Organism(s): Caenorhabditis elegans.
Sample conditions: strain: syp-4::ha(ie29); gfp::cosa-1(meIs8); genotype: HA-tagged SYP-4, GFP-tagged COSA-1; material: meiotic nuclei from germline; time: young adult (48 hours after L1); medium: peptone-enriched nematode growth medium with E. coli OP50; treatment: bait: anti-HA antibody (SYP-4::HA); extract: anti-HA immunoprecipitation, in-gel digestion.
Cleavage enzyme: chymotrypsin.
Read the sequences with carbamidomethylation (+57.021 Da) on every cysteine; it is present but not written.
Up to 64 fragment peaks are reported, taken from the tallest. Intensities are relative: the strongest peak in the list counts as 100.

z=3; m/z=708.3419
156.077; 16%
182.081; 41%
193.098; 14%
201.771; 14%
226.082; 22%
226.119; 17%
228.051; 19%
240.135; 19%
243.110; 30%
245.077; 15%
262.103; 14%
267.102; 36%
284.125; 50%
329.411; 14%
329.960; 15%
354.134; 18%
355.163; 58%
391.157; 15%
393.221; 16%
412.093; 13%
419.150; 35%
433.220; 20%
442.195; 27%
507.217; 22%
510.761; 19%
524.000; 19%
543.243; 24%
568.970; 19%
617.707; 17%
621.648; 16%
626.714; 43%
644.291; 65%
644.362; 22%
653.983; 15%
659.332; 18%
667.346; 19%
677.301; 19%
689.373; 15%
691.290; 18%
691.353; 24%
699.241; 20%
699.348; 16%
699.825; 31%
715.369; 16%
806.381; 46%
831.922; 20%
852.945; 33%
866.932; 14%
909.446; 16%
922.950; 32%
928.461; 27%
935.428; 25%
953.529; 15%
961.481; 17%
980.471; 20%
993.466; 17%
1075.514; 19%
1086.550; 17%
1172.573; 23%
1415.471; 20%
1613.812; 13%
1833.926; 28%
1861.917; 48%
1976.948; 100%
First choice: RNKYEDEINKRTNAENE [0.90]
Formula: C86H139N29O34; Monoisotopic mass: 2122.0039 Da; Error: -0.0 ppm; Share of listed intensity explained: 20%; Bonds covered: 7 of 16; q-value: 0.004; Protein's organism: Homo sapiens; Precursor neutral mass: 2122.004 Da; Termini: one end was not made by the enzyme
Fragment ions: 245.077 [y2-NH3], 262.103 [y2], 659.332 [y11^2+], 691.353 [b5], 715.369 [b11-NH3^2+], 806.381 [b6], 866.932 [b14^2+], 922.950 [b15-NH3^2+], 935.428 [b7], 961.481 [y8], 1075.514 [y9], 1833.926 [a15], 1861.917 [b15]